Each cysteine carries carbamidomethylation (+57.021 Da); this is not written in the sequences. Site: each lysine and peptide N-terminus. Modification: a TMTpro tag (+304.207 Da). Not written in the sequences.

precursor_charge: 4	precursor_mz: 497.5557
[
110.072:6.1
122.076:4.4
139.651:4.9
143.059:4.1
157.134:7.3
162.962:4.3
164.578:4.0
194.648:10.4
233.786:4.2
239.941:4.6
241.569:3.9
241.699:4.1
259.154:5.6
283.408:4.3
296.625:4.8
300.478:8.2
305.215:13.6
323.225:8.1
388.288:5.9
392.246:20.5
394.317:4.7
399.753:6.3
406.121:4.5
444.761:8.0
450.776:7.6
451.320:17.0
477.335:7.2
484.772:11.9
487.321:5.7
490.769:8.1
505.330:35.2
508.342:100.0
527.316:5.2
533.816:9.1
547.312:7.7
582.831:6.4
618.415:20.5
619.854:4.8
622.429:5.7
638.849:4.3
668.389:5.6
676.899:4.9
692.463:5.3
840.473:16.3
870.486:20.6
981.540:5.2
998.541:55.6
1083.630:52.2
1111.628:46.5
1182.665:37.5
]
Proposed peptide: SLLIDQLALAIGK with an aluminium ion in place of three protons (+23.958 Da) (unlocalised)
Posterior probability: 90%
Protein match: Elongation factor Ts, mitochondrial (TSFM, A0A9F2REG5) | Observed mass: 1986.194 Da
Annotated peaks: 451.320 is y1, 508.342 is y2, 692.463 is y4, 392.246 is b1, 505.330 is b2, 618.415 is b3, 870.486 is b5, 998.541 is b6, 1111.628 is b7, 1182.665 is b8, 619.854 is y9-H2O²⁺, 487.321 is b2-H2O, 477.335 is a2, 1083.630 is a7, 305.215 is whole tag

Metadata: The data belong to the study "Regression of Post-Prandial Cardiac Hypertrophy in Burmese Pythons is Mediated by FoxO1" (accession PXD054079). Sample organism: Python bivittatus. The sample: material: heart ventricle tissue; mixed: pooled feeding timepoints (TMT multiplex). Digest: trypsin. The instrument in this experiment was Q Exactive HF-X. Fragment m/z values are singly charged equivalents where a charge could be assigned, and as recorded otherwise.